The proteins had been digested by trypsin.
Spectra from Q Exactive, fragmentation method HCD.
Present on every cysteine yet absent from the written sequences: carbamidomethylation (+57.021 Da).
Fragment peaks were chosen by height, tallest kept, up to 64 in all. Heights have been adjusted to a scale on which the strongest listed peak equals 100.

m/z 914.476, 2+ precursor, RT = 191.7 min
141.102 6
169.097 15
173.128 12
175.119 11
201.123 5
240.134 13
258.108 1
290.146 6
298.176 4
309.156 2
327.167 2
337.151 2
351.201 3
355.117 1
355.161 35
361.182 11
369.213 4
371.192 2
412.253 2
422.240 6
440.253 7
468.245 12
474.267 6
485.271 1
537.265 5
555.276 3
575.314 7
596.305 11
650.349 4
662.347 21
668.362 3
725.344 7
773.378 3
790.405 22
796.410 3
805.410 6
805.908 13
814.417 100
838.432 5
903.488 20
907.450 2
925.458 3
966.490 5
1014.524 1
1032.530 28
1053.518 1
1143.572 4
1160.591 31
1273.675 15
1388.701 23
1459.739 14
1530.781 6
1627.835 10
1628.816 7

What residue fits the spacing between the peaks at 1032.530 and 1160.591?
Observed difference: 128.061. Matching residue: glutamine (Q). Residue mass: 128.059.

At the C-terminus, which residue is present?
Arginine, i.e. R.

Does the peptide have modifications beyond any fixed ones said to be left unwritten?
No reportable modification.

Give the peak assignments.
PA-CO internal (141.10), PA internal (169.10), a2 (173.13), y1 (175.12), b2 (201.12), PAA internal (240.13), QE internal (258.11), y2 (290.15), b3 (298.18), b4-H2O (351.20), PAAD internal (355.16), y3 (361.18), b4 (369.21), LQE internal (371.19), a5 (412.25), b5-H2O (422.24), b5 (440.25), PAADL internal (468.25), y4 (474.27), b6-H2O (537.27), b6 (555.28), y5 (575.31), PAADLQ internal (596.31), b7-H2O (650.35), y6 (662.35), b7 (668.36), y7-NH3 (773.38), y7 (790.41), y15-H2O++ (805.41), y15-NH3++ (805.91), y15++ (814.42), y8 (903.49), b9-H2O (907.45), b9 (925.46), y9-H2O (1014.52), y9 (1032.53), y10-NH3 (1143.57), y10 (1160.59), y11 (1273.68), y12 (1388.70), y13 (1459.74), y14 (1530.78), y15 (1627.84)

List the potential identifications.
SLPAADLQELQSTLADR
Match confidence: 0.99